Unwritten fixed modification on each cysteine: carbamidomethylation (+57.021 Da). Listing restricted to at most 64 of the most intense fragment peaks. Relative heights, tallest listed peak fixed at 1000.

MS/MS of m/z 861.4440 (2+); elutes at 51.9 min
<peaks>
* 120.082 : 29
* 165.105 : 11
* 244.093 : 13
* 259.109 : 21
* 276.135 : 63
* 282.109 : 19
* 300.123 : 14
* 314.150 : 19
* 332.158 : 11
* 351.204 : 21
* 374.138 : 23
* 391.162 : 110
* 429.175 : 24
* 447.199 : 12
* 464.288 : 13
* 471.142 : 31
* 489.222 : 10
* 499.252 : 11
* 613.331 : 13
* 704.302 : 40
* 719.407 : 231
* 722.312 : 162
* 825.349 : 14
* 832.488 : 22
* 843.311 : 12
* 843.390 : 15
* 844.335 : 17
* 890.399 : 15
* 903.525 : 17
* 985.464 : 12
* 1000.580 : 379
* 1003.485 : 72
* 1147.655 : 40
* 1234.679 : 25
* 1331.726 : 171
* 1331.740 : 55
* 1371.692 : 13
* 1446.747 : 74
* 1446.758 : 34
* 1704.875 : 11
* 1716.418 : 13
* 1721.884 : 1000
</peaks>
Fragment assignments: 351.204 y3+ | 464.288 y4+ | 719.407 y7+ | 832.488 y8+ | 903.525 y9+ | 1000.580 y10+ | 1147.655 y11+ | 1234.679 y12+ | 1331.740 y13+ | 1446.758 y14+ | 276.135 b2+ | 391.162 b3+ | 722.312 b6+ | 890.399 b8+ | 1003.485 b9+ | 1371.692 b13+ | 259.109 b2-NH3+ | 374.138 b3-NH3+ | 704.302 b6-H2O+ | 985.464 b9-H2O+ | 1721.884 p+ | 244.093 int QD | 314.150 int PSF-H2O | 332.158 int PSF | 613.331 int PSFPAI | 120.082 imm(F)
Plausible peptides:
* FQDPSFPAIPSALGFK - 0.99
Modifications: none; Elemental formula: C83H120N18O22; Share of listed intensity explained: 84%; Backbone bonds with an ion: 10 of 15; Organism: Homo sapiens

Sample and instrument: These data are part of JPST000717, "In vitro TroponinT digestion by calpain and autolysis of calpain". Organism: Homo sapiens. The sample: material: in vitro protein digest (troponin T and calpain); treatment: calpain digestion. The digest was prepared with trypsin. Spectrometer: TripleTOF 5600.